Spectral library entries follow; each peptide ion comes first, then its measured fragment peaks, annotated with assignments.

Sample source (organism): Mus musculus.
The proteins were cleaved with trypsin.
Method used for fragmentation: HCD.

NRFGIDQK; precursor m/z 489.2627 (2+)
101.071,7 immonium Q
102.056,3
110.072,7
120.081,3 immonium F
129.066,5
129.103,46 y1-H2O
130.087,15 y1-NH3
133.061,3
135.123,11
136.062,3
136.076,4
143.081,1
147.113,22 y1
157.097,3
171.077,3
175.119,4
183.149,5
195.113,1
213.124,3
213.505,3
213.518,2
222.124,3
225.099,3
237.098,1
239.150,7
240.134,14
241.118,1
244.093,1 int DQ
246.156,3
254.125,11 b2-NH3
257.161,27 y2-H2O
258.145,49 y2-NH3
271.151,11 b2
275.171,18 y2
280.668,1
305.557,3
305.579,3
337.150,3
353.217,1
355.161,3
374.686,2
390.198,4 y3
401.193,3 b3-NH3
403.729,2
418.221,1 b3
433.207,3 int FGID
458.214,3 b4-NH3
475.241,8 b4
480.749,7 p-NH3^2
539.294,2
560.334,11 a5
588.325,15 b5
596.315,9
605.353,4
631.368,9
686.326,6 b6-NH3
703.353,100 b6
707.373,3 y6
709.398,2
720.380,4
804.400,1
831.412,10 b7
832.404,7
849.423,4
Match confidence: 0.99

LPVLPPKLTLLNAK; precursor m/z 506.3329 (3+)
110.072,5
120.081,15
126.055,3
129.102,33 y1-H2O
130.086,6 y1-NH3
135.123,3
136.076,7
147.113,10 y1
166.086,3
169.133,54 int PV-CO
175.119,10
178.053,10
183.149,27 a2
185.129,3
185.165,10 int VL-CO
187.144,5 int LT-CO
197.128,52 int PV
210.025,58
211.144,21 b2
213.160,4 int VL
213.413,4
215.139,5 int LT
218.150,8 y2
226.155,9 int PK
228.134,3 int LN
229.154,3
235.144,7
243.134,4
245.186,8
248.139,3
258.124,3
263.139,14
276.134,4
278.033,3
305.160,9
305.574,4
310.212,25 b3
315.166,4 y3-NH3
323.207,21 int PPK
332.192,10 y3
364.246,4 b7-H2O^2
407.265,8 int PVLP
418.282,3
423.297,4 b4
436.291,4 int LPPK
445.276,10 y4
468.637,8 y13^3
488.285,3
499.324,17 y9^2
504.317,4 int PVLPP
538.845,7 y10-H2O^2
547.850,100 y10^2
558.361,10 y5
604.392,13 y11^2
650.424,3 b12^2
659.408,24 y6
702.451,5 y13^2
763.511,4
772.492,16 y7
877.548,3
900.588,5 y8
948.583,4
997.639,20 y9
1094.691,13 y10
Match confidence: 0.99